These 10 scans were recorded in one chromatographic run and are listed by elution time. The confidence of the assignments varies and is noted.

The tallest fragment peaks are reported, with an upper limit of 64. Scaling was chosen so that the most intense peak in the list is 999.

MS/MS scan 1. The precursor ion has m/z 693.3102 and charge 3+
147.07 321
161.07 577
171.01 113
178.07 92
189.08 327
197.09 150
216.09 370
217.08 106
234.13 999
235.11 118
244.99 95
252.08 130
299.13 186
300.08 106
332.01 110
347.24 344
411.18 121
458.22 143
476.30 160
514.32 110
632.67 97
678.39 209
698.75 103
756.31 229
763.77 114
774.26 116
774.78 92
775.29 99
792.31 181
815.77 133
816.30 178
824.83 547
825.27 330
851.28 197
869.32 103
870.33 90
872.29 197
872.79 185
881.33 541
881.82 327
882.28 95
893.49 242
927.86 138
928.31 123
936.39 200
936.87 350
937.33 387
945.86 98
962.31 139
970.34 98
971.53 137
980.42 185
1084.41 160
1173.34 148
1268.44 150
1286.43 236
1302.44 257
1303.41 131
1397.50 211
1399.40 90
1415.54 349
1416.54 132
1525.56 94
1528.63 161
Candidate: TSQLTDHSE(cam)ETNSDELSK, very weak, 20% / TSQLTDH(cam)SEETNSDELSK, very weak, 20% / TSQLTDHSEE(cam)TNSDELSK, very weak, 20% / TSQLTD(cam)HSEETNSDELSK, very weak, 10%
Peak identities (top candidate):
- y1, 147.07
- a2, 161.07
- b2-H2O, 171.01
- b2, 189.08
- y2-H2O or b4²⁺, 216.09
- y2, 234.13
- b3-H2O, 299.13
- y3, 347.24
- y4-H2O, 458.22
- y4, 476.30
- b5-NH3, 514.32
- y6, 678.39
- y13²⁺, 774.78
- y7, 792.31
- y14²⁺, 824.83
- y15²⁺, 881.33
- y8, 893.49
- y16-H2O²⁺, 936.39
- y16²⁺, 945.86
- b11, 1286.43
- y12-NH3, 1415.54
- y12-NH3 iso1, 1416.54

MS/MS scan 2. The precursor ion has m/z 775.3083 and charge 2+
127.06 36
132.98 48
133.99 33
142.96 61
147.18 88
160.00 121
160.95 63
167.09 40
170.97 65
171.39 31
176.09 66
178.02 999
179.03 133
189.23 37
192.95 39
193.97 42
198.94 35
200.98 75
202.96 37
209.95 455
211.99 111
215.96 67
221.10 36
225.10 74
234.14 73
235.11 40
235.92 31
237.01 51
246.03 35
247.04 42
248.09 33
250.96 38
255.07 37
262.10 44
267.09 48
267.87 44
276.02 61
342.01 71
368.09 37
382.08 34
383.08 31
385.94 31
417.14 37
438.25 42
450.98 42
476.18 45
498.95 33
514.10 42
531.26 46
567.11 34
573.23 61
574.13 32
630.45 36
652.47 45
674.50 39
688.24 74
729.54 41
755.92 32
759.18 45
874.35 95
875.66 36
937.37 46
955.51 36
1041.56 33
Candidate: LSTDC(cam)VDADGSSHAD, strong, 90%
Chemical formula: C59H92N18O29S
Mass error: +1.4 ppm
Peak identities:
- b2, 200.98
- y3, 342.01
- b4, 417.14
- y6, 573.23
- y7, 688.24
- y8, 759.18
- y9, 874.35

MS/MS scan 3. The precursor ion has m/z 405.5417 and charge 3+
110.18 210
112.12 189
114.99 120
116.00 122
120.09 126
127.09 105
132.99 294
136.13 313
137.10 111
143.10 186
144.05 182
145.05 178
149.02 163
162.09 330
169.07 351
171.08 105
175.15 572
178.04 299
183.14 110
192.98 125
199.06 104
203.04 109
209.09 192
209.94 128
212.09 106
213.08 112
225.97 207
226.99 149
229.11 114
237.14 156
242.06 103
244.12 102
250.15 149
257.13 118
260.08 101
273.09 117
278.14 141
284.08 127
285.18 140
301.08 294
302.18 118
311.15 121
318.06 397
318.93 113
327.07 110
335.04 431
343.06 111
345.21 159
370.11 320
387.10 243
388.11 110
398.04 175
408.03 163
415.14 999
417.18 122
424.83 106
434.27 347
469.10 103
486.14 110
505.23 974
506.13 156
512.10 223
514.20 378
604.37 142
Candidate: (cam)-GYHVPVAVC(cam)R, strong, 90%
Chemical formula: C53H83N17O14S
Mass error: +0.5 ppm
Peak identities:
- b1, 114.99
- imm(Y), 136.13
- y1, 175.15
- b2-H2O, 260.08
- b2, 278.14
- y2-NH3, 318.06
- y2, 335.04
- b3, 415.14
- y3-NH3, 417.18
- y3, 434.27
- y4, 505.23
- y4 iso1, 506.13
- b4, 514.20
- y5, 604.37

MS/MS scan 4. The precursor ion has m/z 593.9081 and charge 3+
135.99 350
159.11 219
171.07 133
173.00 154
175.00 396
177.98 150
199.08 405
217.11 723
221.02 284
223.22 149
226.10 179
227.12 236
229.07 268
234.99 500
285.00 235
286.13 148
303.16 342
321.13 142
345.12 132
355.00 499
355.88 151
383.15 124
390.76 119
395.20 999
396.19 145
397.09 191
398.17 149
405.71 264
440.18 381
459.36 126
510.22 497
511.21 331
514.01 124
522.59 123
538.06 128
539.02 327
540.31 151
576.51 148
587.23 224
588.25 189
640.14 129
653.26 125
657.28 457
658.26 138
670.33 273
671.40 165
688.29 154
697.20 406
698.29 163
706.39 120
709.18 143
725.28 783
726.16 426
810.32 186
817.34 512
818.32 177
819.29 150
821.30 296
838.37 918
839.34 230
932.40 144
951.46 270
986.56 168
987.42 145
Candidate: (cam)-VPEGFTC(cam)DC(cam)FDGYR, moderate, 75%
Peak identities:
- imm(Y), 135.99
- y1, 175.00
- a2, 226.10
- y2-NH3, 321.13
- b3, 383.15
- y3, 395.20
- y3 iso1, 396.19
- b4, 440.18
- y4, 510.22
- b5, 587.23
- y5, 657.28
- y5 iso1, 658.26
- b6-H2O, 670.33
- b6, 688.29
- y6, 817.34
- y6 iso1, 818.32
- y7, 932.40

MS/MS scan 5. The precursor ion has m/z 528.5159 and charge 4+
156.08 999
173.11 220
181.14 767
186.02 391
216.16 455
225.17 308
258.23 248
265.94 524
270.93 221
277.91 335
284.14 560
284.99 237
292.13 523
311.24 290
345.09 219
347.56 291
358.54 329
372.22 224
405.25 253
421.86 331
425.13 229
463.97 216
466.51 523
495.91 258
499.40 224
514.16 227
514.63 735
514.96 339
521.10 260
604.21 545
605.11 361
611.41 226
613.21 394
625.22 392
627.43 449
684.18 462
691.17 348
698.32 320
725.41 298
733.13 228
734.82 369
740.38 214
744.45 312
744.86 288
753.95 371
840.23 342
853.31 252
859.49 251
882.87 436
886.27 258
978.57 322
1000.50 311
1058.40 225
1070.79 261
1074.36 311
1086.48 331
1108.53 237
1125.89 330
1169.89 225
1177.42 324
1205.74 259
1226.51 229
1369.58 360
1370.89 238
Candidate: LSQEFH(cam)SLEDKLDLDHK, very weak, 20% / (cam)-LSQEFHSLEDKLDLDHK, very weak, 10%
Peak identities (top candidate):
- a2, 173.11
- y2, 284.14
- b3-H2O, 311.24
- b12³⁺, 495.91
- y10²⁺, 613.21
- y5, 627.43
- y6, 740.38
- y12-H2O²⁺, 744.86
- y12²⁺, 753.95
- b7, 886.27
- b10-NH3, 1226.51

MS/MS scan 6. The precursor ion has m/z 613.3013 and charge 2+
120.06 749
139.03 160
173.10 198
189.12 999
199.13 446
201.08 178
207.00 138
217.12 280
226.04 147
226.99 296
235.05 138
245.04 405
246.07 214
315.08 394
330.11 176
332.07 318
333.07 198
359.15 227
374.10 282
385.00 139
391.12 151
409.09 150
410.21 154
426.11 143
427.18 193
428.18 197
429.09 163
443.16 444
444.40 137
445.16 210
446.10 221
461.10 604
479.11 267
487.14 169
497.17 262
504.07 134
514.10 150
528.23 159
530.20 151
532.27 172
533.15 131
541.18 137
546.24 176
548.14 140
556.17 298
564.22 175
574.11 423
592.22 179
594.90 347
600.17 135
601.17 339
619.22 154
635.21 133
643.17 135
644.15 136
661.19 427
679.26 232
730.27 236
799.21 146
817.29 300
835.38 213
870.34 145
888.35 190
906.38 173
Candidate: EDFSLSSSALIG, strong, 85%
Chemical formula: C53H84N12O21
Mass error: +0.5 ppm
Peak identities:
- imm(F), 120.06
- y2, 189.12
- a2, 217.12
- b2-H2O, 226.99
- b2, 245.04
- b3-H2O, 374.10
- b4-H2O, 461.10
- b4, 479.11
- a5, 564.22
- b5-H2O, 574.11
- b5, 592.22
- b6-H2O, 661.19
- b6, 679.26
- b8-H2O, 835.38
- b9-H2O, 906.38

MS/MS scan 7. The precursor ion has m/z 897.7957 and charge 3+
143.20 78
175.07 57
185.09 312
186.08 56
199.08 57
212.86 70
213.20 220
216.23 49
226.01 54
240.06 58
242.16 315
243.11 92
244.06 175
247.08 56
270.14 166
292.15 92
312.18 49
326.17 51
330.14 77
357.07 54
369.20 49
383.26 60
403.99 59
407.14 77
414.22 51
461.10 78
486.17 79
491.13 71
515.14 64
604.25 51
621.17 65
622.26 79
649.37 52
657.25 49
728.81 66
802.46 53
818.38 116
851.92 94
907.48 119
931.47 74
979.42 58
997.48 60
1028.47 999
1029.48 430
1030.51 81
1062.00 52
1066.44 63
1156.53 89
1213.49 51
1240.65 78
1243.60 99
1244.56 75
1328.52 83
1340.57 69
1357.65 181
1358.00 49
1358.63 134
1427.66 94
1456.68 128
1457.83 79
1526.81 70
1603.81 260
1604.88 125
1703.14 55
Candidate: LVLENEYQVFVNSKPIC(cam)QFAHR, very strong, 99%
Chemical formula: C122H187N33O34S
Mass error: +0.5 ppm
Peak identities:
- y1, 175.07
- a2, 185.09
- b2, 213.20
- y2, 312.18
- b3, 326.17
- y3, 383.26
- y10²⁺, 622.26
- y12²⁺, 728.81
- y13²⁺, 802.46
- y6, 818.38
- y14²⁺, 851.92
- y7, 931.47
- y16²⁺, 997.48
- y8, 1028.47
- y8 iso1, 1029.48
- y17²⁺, 1062.00
- y9, 1156.53
- y10, 1243.60
- y10 iso1, 1244.56
- y11, 1357.65
- y12, 1456.68
- y12 iso1, 1457.83
- y13, 1603.81
- y13 iso1, 1604.88

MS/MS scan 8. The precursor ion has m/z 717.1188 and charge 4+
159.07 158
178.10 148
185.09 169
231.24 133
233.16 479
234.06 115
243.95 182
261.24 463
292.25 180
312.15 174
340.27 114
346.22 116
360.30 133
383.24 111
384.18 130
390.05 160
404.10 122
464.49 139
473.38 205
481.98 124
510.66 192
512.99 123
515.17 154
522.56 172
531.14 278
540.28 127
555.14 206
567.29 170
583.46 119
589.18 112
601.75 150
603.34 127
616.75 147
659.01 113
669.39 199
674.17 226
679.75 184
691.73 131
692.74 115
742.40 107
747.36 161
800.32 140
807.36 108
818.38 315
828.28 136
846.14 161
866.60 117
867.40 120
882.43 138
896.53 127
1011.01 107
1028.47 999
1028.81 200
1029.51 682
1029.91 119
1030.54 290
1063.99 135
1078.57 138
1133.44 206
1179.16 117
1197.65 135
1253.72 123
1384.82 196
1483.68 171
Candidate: FLVLENEYQVFVNNKPIC(cam)QFAHR, strong, 90%
Chemical formula: C132H197N35O35S
Mass error: +1.0 ppm
Peak identities:
- a2, 233.16
- b2, 261.24
- y2, 312.15
- b3, 360.30
- y3, 383.24
- b4, 473.38
- y12²⁺, 742.40
- y6-H2O, 800.32
- y6, 818.38
- y16²⁺, 1011.01
- y8, 1028.47
- y20²⁺ or y10-NH3, 1253.72
- y11, 1384.82
- y12, 1483.68

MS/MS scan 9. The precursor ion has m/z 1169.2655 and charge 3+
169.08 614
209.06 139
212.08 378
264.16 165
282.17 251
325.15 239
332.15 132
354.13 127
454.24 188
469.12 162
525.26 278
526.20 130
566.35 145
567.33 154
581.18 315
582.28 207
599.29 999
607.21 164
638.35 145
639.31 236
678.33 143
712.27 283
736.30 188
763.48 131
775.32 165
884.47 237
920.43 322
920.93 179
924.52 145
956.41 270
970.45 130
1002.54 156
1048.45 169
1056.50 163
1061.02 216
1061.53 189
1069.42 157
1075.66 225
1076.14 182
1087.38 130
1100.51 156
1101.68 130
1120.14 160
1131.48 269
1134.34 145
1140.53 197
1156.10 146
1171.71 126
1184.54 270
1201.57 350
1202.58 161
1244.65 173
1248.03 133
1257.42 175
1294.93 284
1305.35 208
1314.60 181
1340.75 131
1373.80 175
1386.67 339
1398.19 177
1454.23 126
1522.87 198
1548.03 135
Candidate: APLPNLEALHQVEIELSEHALTTDTAIHTDNL, strong, 90%
Chemical formula: C153H245N41O53
Mass error: +0.3 ppm
Peak identities:
- b2, 169.08
- b3-H2O, 264.16
- b3, 282.17
- y5-H2O, 581.18
- y5, 599.29
- y6, 712.27
- b14²⁺, 763.48
- y8, 884.47
- y25³⁺, 924.52
- b10, 1056.50
- b19²⁺, 1061.02
- y29³⁺, 1075.66
- y10, 1100.51
- y10 iso1, 1101.68
- b11 or y11-NH3, 1184.54
- y11, 1201.57
- y11 iso1, 1202.58
- y12, 1314.60
- y25²⁺, 1386.67
- b26²⁺, 1398.19
- b27²⁺, 1454.23
- b28²⁺ or y14, 1522.87

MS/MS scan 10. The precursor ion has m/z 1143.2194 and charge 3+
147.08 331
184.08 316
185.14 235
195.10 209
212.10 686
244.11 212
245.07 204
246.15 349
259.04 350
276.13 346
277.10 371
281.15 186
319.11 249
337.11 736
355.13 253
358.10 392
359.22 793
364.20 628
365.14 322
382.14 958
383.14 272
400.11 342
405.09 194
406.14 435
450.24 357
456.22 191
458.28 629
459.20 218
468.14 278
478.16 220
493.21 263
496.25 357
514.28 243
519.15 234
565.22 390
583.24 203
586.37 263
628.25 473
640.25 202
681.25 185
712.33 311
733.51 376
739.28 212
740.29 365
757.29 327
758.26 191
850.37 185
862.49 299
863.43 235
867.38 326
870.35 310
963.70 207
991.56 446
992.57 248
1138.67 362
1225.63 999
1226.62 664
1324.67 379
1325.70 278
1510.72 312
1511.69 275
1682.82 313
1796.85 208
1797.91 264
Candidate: (cam)-GPSTLDELFEELDKNGDGEVSFEEFQVLVK, weak, 40%
Peak identities:
- y1, 147.08
- a2, 184.08
- b2, 212.10
- y2, 246.15
- b3-H2O, 281.15
- y3, 359.22
- b4-H2O, 382.14
- b4-H2O iso1, 383.14
- b4, 400.11
- y4, 458.28
- y4 iso1, 459.20
- y8²⁺, 496.25
- y5, 586.37
- b6, 628.25
- y6, 733.51
- b7-H2O, 739.28
- b7, 757.29
- b7 iso1, 758.26
- y7, 862.49
- b8, 870.35
- y8, 991.56
- y8 iso1, 992.57
- y9, 1138.67
- y10, 1225.63
- y10 iso1, 1226.62
- y11, 1324.67
- y11 iso1, 1325.70
- y13, 1510.72
- y13 iso1, 1511.69
- y15, 1682.82
- y16, 1796.85
- y16 iso1, 1797.91

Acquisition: Proteins were proteolysed with trypsin. Fragmentation | HCD. Fragment tolerance: 0.5 m/z.